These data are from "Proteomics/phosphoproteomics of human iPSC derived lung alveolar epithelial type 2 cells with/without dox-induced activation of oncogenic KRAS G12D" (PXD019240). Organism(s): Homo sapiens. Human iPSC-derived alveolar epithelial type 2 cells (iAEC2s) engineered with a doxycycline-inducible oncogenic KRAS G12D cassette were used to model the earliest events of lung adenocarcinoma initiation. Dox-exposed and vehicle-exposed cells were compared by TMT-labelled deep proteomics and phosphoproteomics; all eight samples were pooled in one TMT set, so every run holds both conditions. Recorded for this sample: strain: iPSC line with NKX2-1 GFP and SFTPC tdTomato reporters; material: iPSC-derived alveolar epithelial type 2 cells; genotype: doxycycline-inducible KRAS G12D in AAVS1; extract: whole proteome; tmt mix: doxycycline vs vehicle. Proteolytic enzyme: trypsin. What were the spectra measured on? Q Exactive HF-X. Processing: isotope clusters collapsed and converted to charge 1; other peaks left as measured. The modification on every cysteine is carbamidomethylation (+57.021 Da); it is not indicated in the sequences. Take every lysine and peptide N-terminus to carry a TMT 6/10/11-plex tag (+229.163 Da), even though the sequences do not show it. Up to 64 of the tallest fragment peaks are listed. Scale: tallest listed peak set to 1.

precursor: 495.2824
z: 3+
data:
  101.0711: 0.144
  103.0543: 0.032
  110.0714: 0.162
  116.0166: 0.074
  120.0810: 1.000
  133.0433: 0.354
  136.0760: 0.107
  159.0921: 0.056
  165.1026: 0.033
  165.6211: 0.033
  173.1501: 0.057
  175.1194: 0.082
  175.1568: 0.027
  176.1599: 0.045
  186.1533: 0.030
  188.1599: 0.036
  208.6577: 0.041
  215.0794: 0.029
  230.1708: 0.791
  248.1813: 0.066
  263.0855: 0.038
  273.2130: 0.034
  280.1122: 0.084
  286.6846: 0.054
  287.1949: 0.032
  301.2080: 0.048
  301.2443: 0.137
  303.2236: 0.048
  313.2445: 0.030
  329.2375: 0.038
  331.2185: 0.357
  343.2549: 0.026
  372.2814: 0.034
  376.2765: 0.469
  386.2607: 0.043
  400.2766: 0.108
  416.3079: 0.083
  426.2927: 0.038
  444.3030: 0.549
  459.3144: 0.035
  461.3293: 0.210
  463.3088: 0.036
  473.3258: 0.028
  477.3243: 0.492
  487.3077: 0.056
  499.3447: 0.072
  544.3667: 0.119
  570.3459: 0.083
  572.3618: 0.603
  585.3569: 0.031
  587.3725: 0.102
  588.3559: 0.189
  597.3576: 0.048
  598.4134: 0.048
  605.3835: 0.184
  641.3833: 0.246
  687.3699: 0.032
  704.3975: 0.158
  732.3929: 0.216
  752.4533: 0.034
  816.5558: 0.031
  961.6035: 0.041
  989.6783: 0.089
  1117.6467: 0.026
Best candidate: TLQCFQTK (99%)
Modified residues: only the fixed ones
Monoisotopic mass: 1482.8270 Da
Explained intensity: 69%
Bonds covered: 7 of 7
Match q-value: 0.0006
Protein: BRCA2-interacting transcriptional repressor EMSY (EMSY, Q7Z589)
Location: 968-975
Organism: Homo sapiens
Fragment matches: 120.0810 [imm F] | 230.1708 [tag ion] | 572.3618 [b3] | 444.3030 [b2] | 477.3243 [y2] | 376.2765 [y1] | 331.2185 [b1] | 133.0433 [imm C(cam)] | 732.3929 [b4] | 588.3559 [y3-NH3] | 605.3835 [y3] | 704.3975 [a4] | 101.0711 [imm Q] | 544.3667 [a3] | 587.3725 [y3-H2O] | 416.3079 [a2] | 303.2236 [a1] | 426.2927 [b2-H2O] | 459.3144 [y2-H2O] | 752.4533 [y4]